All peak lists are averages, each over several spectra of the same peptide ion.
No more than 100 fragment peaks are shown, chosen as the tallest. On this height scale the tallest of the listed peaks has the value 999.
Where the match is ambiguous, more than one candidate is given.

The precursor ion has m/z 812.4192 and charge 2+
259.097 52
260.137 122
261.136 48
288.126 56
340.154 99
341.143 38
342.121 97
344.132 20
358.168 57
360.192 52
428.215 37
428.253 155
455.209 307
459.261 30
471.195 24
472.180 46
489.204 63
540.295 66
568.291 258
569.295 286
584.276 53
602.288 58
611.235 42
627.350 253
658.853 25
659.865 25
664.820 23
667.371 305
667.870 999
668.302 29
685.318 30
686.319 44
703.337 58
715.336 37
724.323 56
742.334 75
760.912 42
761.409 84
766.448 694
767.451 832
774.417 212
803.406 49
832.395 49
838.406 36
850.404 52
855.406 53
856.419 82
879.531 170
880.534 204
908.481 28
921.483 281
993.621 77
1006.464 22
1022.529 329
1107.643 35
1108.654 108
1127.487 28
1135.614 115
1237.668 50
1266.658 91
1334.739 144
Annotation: 360.192 y3; 459.261 y4; 627.350 y6; 774.417 y7; 921.483 y8; 1022.529 y9; 1135.614 y10; 1266.658 y11; 259.097 b3; 358.168 b4; 489.204 b5; 602.288 b6; 703.337 b7; 850.404 b8; 340.154 b4-H2O; 341.143 b4-NH3; 471.195 b5-H2O; 472.180 b5-NH3; 584.276 b6-H2O; 832.395 b8-H2O; 803.406 precursor-H2O^2
Call: NGSVMLTFFPAVGQR 99%
Molecular formula: C73H114N20O20S; Monoisotopic mass: 1622.8239 Da; Share of listed intensity explained: 26%; Bonds covered: 9 of 14; Order not shown by the fragments: N1-S3, P10-A11, G13-R15

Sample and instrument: Sample species: Zea mays. The technique used to fragment the peptides was CID.